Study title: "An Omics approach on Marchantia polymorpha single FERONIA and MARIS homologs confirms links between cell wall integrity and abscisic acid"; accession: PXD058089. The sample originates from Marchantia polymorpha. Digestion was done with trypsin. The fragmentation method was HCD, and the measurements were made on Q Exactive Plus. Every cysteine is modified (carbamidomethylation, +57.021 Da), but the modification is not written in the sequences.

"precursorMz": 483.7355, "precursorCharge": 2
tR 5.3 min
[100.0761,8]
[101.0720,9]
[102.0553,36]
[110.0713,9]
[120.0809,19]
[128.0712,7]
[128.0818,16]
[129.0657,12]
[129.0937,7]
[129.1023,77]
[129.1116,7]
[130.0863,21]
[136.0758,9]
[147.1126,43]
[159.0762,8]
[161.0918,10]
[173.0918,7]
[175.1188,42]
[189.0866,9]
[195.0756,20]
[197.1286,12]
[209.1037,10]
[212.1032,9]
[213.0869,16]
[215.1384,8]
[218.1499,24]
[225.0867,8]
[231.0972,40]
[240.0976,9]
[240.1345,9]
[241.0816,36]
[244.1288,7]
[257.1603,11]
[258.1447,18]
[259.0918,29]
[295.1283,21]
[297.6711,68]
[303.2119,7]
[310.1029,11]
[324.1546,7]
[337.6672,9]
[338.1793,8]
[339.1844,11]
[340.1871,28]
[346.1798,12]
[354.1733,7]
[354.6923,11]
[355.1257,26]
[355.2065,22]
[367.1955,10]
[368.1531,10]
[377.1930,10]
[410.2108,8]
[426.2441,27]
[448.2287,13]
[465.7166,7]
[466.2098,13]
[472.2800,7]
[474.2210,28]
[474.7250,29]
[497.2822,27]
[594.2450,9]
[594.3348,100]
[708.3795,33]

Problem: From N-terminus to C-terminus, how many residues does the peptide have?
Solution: Residue count: 9.

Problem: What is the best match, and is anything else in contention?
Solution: EENPAAHAK
How sure: 0.99
Could also be: nothing close

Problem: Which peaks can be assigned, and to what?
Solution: 147.11 -> y1, 218.15 -> y2, 355.21 -> y3, 426.24 -> y4, 497.28 -> y5, 594.33 -> y6, 297.67 -> y6++, 708.38 -> y7, 354.69 -> y7++, 259.09 -> b2, 129.10 -> y1-H2O, 130.09 -> y1-NH3, 338.18 -> y3-NH3, 346.18 -> y7-NH3++, 410.21 -> y8-H2O++, 241.08 -> b2-H2O, 355.13 -> b3-H2O, 594.25 -> b6-H2O, 102.06 -> a1, 231.10 -> a2, 474.73 -> precursor-H2O++, 209.10 -> int(AH), 212.10 -> int(NP), 240.13 -> int(PAA), 377.19 -> int(PAAH), 448.23 -> int(PAAHA), 110.07 -> immonium H